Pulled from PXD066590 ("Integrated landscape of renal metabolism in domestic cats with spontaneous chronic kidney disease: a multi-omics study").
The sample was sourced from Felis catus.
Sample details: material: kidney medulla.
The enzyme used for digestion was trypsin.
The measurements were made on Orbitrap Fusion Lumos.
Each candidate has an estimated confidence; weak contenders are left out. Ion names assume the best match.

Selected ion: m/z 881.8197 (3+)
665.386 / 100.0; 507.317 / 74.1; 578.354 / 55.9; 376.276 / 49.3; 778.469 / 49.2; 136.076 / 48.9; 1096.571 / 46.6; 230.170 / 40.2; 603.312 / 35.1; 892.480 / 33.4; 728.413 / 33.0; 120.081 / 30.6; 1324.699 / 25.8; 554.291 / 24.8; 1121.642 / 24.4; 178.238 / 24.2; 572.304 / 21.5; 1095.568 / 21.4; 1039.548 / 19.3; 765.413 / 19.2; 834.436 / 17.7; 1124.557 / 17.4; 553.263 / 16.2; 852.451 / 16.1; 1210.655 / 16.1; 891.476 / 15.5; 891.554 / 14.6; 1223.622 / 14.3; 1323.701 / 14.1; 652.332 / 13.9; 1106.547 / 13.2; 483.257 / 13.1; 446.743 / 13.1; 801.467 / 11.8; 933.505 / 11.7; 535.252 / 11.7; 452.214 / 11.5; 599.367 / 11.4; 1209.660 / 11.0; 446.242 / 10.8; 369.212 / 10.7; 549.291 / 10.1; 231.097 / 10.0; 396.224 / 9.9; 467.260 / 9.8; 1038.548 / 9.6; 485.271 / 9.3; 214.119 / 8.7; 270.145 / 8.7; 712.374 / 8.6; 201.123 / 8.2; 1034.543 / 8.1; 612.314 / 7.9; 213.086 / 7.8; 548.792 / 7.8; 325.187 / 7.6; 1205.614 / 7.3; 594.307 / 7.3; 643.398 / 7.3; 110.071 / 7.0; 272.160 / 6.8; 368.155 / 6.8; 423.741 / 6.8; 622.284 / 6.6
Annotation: 376.276 y1, 507.317 y2, 578.354 y3, 665.386 y4, 778.469 y5, 891.554 y6, 1121.642 y8, 272.160 b3, 485.271 b6, 572.304 b7, 1124.557 b13, 1223.622 b14, 325.187 b4-H2O, 396.224 b5-H2O, 467.260 b6-H2O, 554.291 b7-H2O, 1106.547 b13-H2O, 1205.614 b14-H2O, 201.123 internal TV, 213.086 internal ET-H2O, 214.119 internal AAA, 231.097 internal ET, 452.214 internal PPAGE, 553.263 internal PPAGET, 230.170 intact tag
Candidates:
1) LGTAAASPPAGETVISVTELISAMK(+229.16) [99%]
Modified residues: a TMT 6/10/11-plex tag on K25; Molecular formula: C113[13C]4H200N27[15N]O38S; Mass error: -1.2 ppm; Share of listed intensity explained: 49%; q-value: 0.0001; Protein's organism: Felis catus; Stretches of unproven order: L1-T3, P8-T13, I15-V17, T18-E19